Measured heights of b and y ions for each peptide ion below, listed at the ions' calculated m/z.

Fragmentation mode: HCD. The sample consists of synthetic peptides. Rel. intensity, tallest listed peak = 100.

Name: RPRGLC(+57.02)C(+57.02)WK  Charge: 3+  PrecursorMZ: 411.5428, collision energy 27
147.113 60 y1
205.635 10 b3^2+
333.192 11 y2
370.703 24 b6^2+
450.718 100 b7^2+
493.223 11 y3
538.760 35 y8^2+
543.758 66 b8^2+
653.253 17 y4
823.359 5 y6

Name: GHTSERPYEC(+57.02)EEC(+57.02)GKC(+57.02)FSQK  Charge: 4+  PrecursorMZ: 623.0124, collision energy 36
147.113 24 y1
195.088 100 b2
275.171 3 y2
296.135 14 b3
334.659 3 b6^2+
362.203 13 y3
399.202 2 y6^2+
427.713 3 y7^2+
464.717 2 b8^2+
507.728 6 y8^2+
509.272 8 y4
512.210 2 b5
529.239 6 b9^2+
572.250 2 y9^2+
609.254 8 b10^2+
668.311 3 b6
669.302 25 y5
673.775 3 b11^2+
716.786 1 y11^2+
731.971 3 y17^3+
738.296 7 b12^2+
765.654 8 y18^3+
797.397 3 y6
846.823 5 b14^2+
854.419 10 y7
862.839 2 y13^2+
911.366 2 y14^2+
928.427 2 b8
1014.450 8 y8
1053.938 1 y16^2+
1057.470 3 b9
1143.492 4 y9
1272.535 2 y10
1475.586 1 b12

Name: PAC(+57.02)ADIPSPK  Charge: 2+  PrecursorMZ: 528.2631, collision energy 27
147.113 4 y1
169.097 52 b2
244.166 34 y2
329.128 29 b3
331.198 7 y3
400.165 10 b4
428.250 41 y4
444.218 16 y8^2+
479.737 4 y9^2+
515.192 32 b5
541.334 36 y5
628.276 14 b6
656.361 21 y6
725.329 2 b7
727.398 40 y7
812.361 9 b8
887.429 100 y8
958.466 59 y9

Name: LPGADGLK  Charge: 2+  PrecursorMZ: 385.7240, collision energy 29
147.113 7 y1
211.144 5 b2
317.218 6 y3
329.182 100 y7^2+
432.245 2 y4
503.282 2 y5
560.304 24 y6
657.357 29 y7

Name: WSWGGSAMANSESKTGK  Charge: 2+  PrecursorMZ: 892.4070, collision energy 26
204.134 4 y2
274.119 5 b2
305.182 13 y3
520.309 11 y5
662.812 18 y14^2+
736.384 10 y7
755.851 100 y15^2+
790.844 3 b15^2+
799.367 27 y16^2+
850.427 16 y8
921.464 23 y9
1052.504 25 y10
1123.541 22 y11
1210.573 6 y12
1267.595 21 y13
1324.616 33 y14

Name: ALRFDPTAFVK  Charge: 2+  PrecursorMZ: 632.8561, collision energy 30
147.113 59 y1
185.128 2 b2
246.181 38 y2
341.230 7 b3
393.250 20 y3
401.216 7 b7^2+
436.735 17 b8^2+
464.287 5 y4
510.269 14 b9^2+
559.803 2 b10^2+
603.325 100 b5
662.387 55 y6
777.414 2 y7
801.425 11 b7
872.462 77 b8
924.483 6 y8
1019.531 95 b9
1118.599 46 b10

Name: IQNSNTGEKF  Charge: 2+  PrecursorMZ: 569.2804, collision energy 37
166.086 23 y1
242.150 65 b2
294.181 65 y2
356.193 8 b3
423.224 11 y3
480.245 38 y4
581.293 34 y5
695.336 21 y6
782.368 36 y7
896.411 100 y8
1024.469 20 y9

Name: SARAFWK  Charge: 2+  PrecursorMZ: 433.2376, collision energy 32
147.113 56 y1
159.076 6 b2
315.178 14 b3
333.192 15 y2
360.185 3 b6^2+
386.215 15 b4
389.722 3 y6^2+
480.261 3 y3
533.283 100 b5
551.298 7 y4
707.399 4 y5
719.362 55 b6
778.436 2 y6